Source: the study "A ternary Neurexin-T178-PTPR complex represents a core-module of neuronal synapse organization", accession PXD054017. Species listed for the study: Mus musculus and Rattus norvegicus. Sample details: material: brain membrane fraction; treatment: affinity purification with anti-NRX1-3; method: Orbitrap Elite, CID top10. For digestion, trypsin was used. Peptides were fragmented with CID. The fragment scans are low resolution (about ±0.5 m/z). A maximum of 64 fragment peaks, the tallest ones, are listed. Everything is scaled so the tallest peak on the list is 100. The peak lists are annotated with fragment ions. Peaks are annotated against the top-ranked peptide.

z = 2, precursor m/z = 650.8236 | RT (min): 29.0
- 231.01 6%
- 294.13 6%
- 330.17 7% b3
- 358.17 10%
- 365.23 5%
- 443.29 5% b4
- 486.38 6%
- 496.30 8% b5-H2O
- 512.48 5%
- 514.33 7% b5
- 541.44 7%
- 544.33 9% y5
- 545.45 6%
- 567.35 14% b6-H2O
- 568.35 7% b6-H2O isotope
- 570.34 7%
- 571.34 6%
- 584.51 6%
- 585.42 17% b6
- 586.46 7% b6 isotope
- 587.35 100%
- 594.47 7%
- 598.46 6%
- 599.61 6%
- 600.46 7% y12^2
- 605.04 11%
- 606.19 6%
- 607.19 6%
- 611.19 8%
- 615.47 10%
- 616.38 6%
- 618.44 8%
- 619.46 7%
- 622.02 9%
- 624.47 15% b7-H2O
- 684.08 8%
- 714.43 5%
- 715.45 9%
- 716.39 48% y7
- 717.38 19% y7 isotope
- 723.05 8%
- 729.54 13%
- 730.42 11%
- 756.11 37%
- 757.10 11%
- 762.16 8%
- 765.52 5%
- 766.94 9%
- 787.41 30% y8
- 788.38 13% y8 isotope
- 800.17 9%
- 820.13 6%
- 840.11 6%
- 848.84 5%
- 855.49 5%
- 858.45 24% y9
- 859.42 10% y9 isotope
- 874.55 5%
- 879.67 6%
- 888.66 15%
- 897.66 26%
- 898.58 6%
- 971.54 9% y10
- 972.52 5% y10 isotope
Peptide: TEVLAAGS[Formyl]PGENK
Conf.: very likely, 85%
Also possible: other (long shot, 15%)
Modified residues: formylation on S8; Elemental formula: C54H89N15O22; Precursor mass error: +1.5 ppm; Backbone bonds with an ion: 6 of 12; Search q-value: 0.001; Neutral mass: 1299.633 Da